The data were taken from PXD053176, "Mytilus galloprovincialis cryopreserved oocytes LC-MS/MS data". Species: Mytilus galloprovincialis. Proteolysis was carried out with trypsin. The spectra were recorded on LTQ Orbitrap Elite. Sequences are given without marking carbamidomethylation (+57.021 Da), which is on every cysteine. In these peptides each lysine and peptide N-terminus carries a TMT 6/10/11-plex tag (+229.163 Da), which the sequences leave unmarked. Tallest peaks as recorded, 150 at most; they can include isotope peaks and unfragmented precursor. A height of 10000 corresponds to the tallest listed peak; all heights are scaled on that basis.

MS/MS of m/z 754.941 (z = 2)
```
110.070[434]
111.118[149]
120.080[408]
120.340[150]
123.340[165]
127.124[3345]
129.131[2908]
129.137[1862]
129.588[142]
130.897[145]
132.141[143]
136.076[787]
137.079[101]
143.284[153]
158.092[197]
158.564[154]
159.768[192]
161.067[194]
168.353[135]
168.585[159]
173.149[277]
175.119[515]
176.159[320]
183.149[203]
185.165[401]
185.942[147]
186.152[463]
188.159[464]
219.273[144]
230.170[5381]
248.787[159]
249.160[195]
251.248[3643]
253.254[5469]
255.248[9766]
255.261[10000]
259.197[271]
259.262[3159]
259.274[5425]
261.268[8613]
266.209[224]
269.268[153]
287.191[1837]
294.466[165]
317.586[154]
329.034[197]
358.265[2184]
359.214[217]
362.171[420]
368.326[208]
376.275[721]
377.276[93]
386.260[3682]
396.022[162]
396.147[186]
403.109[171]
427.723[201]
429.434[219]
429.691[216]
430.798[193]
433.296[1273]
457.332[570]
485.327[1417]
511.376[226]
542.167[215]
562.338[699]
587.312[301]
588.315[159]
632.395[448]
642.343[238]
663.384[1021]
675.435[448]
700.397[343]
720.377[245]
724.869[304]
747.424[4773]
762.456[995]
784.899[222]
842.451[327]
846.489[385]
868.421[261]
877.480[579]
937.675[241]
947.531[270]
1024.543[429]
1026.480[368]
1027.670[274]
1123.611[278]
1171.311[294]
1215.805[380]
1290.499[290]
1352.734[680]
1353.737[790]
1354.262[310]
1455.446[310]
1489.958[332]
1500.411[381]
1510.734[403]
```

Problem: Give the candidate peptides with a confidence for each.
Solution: GVVFDVTEGK
Confidence: 0.99
Lower-ranked matches: none close

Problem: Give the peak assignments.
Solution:
* 376.275 = y1
* 433.296 = y2
* 562.338 = y3
* 663.384 = y4
* 762.456 = y5
* 877.480 = y6
* 1024.543 = y7
* 1123.611 = y8
* 287.191 = b1
* 386.260 = b2
* 485.327 = b3
* 632.395 = b4
* 747.424 = b5
* 846.489 = b6
* 947.531 = b7
* 259.197 = a1
* 358.265 = a2
* 457.332 = a3
* 362.171 = int(VFD)
* 120.080 = imm F
* 230.170 = cleaved tag
* 127.124 = tag reporter
* 129.131 = tag reporter
* 129.137 = tag reporter
* 377.276 = y1 M+1